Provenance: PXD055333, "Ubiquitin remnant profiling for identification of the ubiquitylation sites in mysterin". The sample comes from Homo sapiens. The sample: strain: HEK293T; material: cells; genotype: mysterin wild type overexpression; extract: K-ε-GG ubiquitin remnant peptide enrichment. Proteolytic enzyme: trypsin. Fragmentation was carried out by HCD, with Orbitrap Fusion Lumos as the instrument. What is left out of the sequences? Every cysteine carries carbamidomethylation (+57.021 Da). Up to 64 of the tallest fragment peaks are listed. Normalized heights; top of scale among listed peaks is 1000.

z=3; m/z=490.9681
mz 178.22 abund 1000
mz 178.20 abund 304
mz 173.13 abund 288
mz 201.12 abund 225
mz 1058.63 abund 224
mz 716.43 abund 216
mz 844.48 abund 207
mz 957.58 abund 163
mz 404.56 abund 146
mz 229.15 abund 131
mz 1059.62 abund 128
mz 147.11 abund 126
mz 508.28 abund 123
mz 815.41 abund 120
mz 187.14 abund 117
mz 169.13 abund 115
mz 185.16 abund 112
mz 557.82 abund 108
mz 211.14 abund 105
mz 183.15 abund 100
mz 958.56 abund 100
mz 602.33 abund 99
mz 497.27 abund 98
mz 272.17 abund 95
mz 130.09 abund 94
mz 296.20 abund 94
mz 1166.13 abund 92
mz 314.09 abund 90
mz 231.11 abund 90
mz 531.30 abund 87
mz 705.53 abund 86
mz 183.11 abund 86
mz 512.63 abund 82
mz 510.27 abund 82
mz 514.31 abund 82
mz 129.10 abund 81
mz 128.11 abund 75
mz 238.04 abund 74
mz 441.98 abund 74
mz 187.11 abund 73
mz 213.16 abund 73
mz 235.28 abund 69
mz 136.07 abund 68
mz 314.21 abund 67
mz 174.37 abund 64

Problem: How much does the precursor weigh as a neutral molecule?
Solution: (m/z − 1.00728) × 3 = 1469.882 Da.

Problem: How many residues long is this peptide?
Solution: Number of residues: 12.

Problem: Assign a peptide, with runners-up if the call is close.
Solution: VTVLTLQDK(gg)IVK
Certainty: very high, 98%

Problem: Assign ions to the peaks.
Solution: 173.13 (a2); 201.12 (b2); 1058.63 (y8); 716.43 (y5); 844.48 (y6); 957.58 (y7); 229.15 (y2-NH3); 147.11 (y1); 130.09 (y1-NH3); 183.11 (b2-H2O); 129.10 (y1-H2O)